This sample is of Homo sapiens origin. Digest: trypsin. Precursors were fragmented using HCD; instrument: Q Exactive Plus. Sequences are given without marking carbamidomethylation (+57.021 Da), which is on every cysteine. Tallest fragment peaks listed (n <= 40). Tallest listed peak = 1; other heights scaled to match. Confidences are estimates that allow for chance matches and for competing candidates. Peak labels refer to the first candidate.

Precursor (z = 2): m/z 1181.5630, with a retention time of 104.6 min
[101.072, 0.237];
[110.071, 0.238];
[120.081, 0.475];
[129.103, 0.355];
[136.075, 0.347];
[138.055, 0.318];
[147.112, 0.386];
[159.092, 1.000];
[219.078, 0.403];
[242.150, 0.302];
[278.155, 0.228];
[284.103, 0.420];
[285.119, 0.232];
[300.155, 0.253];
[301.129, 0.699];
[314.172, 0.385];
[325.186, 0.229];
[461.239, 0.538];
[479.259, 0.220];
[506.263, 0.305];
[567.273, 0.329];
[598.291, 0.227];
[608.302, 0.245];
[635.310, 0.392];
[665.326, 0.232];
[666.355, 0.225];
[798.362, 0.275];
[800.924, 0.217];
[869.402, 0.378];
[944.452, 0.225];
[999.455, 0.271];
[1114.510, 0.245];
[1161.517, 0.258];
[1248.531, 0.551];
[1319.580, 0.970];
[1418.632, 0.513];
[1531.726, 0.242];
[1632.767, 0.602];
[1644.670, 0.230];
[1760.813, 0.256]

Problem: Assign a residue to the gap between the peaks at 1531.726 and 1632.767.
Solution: Peak-to-peak difference 101.041; matches threonine (T), residue mass 101.048.

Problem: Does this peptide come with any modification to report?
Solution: Nope.

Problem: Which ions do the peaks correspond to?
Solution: 147.112 = y1; 278.155 = y2; 506.263 = y4; 635.310 = y5; 798.362 = y6; 869.402 = y7; 1161.517 = y9; 1248.531 = y10; 1319.580 = y11; 1418.632 = y12; 1531.726 = y13; 1632.767 = y14; 1760.813 = y15; 301.129 = b2; 129.103 = y1-H2O; 284.103 = b2-NH3; 242.150 = internal-LQ; 101.072 = imm. Q; 136.075 = imm. Y; 159.092 = imm. W

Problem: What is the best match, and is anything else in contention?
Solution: WNSTLQTLVASYEAYEDLMK
Certainty: 99%
Lower-ranked matches: n/a